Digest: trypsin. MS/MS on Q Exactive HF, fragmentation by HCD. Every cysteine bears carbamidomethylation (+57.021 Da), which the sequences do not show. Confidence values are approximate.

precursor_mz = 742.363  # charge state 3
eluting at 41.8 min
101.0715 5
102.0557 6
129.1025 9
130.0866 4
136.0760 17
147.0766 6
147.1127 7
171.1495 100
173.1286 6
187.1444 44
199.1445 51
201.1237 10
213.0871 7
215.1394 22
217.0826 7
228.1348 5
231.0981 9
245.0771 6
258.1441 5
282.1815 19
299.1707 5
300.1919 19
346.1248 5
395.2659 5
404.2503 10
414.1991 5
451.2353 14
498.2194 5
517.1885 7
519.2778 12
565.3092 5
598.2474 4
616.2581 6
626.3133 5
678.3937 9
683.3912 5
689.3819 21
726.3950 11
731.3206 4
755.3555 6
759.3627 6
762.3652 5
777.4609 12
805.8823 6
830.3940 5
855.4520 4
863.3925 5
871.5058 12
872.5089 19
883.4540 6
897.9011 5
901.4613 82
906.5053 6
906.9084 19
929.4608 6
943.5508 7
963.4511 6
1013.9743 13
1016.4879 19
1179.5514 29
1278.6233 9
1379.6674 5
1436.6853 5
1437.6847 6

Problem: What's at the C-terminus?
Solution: Residue: lysine (K).

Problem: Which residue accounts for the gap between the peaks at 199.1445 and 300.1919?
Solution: gap=101.0474; residue=threonine (T); residue mass=101.0477

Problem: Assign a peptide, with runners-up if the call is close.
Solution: VVTLSDSSGTVYDPDGIDKEK, 0.90

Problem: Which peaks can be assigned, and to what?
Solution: 147.1127 (y1) | 404.2503 (y3) | 519.2778 (y4) | 689.3819 (y6) | 901.4613 (y8) | 451.2353 (y8++) | 1016.4879 (y9) | 1179.5514 (y10) | 1278.6233 (y11) | 1379.6674 (y12) | 1436.6853 (y13) | 762.3652 (y14++) | 805.8823 (y15++) | 863.3925 (y16++) | 906.9084 (y17++) | 963.4511 (y18++) | 1013.9743 (y19++) | 199.1445 (b2) | 300.1919 (b3) | 129.1025 (y1-H2O) | 130.0866 (y1-NH3) | 258.1441 (y2-H2O) | 883.4540 (y8-H2O) | 897.9011 (y17-H2O++) | 282.1815 (b3-H2O) | 395.2659 (b4-H2O) | 929.4608 (b10-H2O) | 171.1495 (a2) | 173.1286 (internal VT-CO) | 187.1444 (internal TL-CO) | 201.1237 (internal VT) | 213.0871 (internal DP) | 215.1394 (internal TL) | 498.2194 (internal PDGID) | 626.3133 (internal PDGIDK) | 102.0557 (E immonium) | 136.0760 (Y immonium) | 1437.6847 (y13 isotope)

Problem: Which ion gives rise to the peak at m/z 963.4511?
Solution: The m/z 963.4511 peak is y18++, meaning the last 18 residues (LSDSSGTVYDPDGIDKEK), charge 2+.

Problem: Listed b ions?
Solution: b2 and b3.

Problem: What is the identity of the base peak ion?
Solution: m/z 171.1495, ion a2, the first 2 residues (VV), charge 1+, minus CO.

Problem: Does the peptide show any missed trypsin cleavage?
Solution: The number of missed sites is 1: after K19.